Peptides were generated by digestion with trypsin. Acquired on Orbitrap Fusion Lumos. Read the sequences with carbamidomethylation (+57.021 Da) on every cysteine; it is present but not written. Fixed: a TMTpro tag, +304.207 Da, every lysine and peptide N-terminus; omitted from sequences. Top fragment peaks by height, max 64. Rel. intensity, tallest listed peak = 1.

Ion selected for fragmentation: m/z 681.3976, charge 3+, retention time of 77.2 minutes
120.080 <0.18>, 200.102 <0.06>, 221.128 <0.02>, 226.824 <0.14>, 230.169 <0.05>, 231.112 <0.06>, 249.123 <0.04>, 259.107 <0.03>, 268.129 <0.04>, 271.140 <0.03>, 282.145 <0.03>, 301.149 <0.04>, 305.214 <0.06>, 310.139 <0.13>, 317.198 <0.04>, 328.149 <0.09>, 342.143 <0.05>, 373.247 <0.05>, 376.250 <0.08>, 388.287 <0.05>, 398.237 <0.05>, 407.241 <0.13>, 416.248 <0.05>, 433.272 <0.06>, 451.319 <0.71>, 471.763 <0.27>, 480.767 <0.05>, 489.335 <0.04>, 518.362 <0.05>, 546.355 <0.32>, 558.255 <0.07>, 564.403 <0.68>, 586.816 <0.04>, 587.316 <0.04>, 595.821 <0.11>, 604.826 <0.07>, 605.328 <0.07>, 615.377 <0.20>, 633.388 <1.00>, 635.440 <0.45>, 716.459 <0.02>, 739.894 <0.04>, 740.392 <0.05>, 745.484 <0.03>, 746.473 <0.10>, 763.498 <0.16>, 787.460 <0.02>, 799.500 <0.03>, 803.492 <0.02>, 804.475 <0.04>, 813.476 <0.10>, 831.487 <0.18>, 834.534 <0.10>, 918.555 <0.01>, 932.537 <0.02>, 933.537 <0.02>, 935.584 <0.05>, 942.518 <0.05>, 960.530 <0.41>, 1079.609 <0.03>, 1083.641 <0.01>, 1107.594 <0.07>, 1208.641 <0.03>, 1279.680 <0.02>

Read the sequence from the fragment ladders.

The 3+ precursor at m/z 681.3976 corresponds to a neutral mass of 2041.171 Da.

The y ladder begins at 19.018 (water plus a proton) and is read from the C-terminus:
y1 451.319: +432.301 = K(+304.21)
y2 564.403: +113.084 = L/I
y3 635.440: +71.037 = A
y4 763.498: +128.058 = Q
y5 834.534: +71.036 = A
y6 935.584: +101.050 = T
From the end of the y ladder to the whole peptide (MH+): 1106.59 = residues not identified by this step

b ions read from the N-terminal end; the starting point is a proton (1.007):
b1 376.250: +375.243 = A with the terminal +304.21
b2 433.272: +57.022 = G
b3 546.355: +113.083 = L/I
b4 633.388: +87.033 = S
b6 831.487: +198.099 = a gap that could be P + T
b7 960.530: +129.043 = E
b8 1107.594: +147.064 = F
b9 1208.641: +101.047 = T
b10 1279.680: +71.039 = A

So far the sequence reads AGLS<gap 198.099>EFTAQALK, with masses in place of the unread parts. Mass does not tell L from I, so L stands for either.

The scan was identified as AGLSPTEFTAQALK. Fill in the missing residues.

PT weighs 198.100, for the gap of 198.099.
Its calculated mass is 2041.170 Da, and the precursor gives 2041.171.

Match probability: 99%
Explained peaks: 120.080 is immonium F, 200.102 is int AQ, 221.128 is int FT-28, 231.112 is int FT-18, 249.123 is int FT, 271.140 is int AQA, 301.149 is int TAQ, 305.214 is whole tag, 310.139 is int PTE-18, 328.149 is int PTE, 376.250 is b1, 433.272 is b2, 451.319 is y1, 518.362 is a3, 546.355 is b3, 564.403 is y2, 615.377 is b4-18, 633.388 is b4, 635.440 is y3, 745.484 is y4-18, 746.473 is y4-17, 763.498 is y4, 803.492 is a6, 813.476 is b6-18, 831.487 is b6, 834.534 is y5, 918.555 is y6-17, 932.537 is a7, 933.537 is a7 isotope, 935.584 is y6, 942.518 is b7-18, 960.530 is b7, 1079.609 is a8, 1107.594 is b8, 1208.641 is b9, 1279.680 is b10